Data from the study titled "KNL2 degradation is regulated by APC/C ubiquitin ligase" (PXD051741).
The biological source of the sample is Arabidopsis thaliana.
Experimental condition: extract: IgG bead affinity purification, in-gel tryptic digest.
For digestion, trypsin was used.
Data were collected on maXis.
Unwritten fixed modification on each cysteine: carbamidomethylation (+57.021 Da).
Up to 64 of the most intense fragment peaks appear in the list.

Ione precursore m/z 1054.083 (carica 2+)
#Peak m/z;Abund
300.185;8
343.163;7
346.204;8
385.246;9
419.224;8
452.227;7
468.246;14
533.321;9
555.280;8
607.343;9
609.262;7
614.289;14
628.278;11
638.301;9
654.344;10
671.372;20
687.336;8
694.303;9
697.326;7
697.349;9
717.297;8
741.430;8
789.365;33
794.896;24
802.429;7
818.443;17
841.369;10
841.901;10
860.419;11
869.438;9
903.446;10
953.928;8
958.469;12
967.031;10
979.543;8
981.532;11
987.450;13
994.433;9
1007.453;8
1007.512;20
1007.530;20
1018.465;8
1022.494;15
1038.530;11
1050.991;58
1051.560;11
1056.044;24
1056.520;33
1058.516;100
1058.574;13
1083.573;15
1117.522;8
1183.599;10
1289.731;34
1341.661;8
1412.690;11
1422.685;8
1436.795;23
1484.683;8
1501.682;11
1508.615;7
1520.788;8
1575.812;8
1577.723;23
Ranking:
- SKIENVFPLPLSNFFQVK | tentative
Observed mass: 2106.151 Da
Fragment matches:
555.280,b5-NH3
654.344,b6-NH3
671.372,b6
818.443,b7
1289.731,y11
1436.795,y12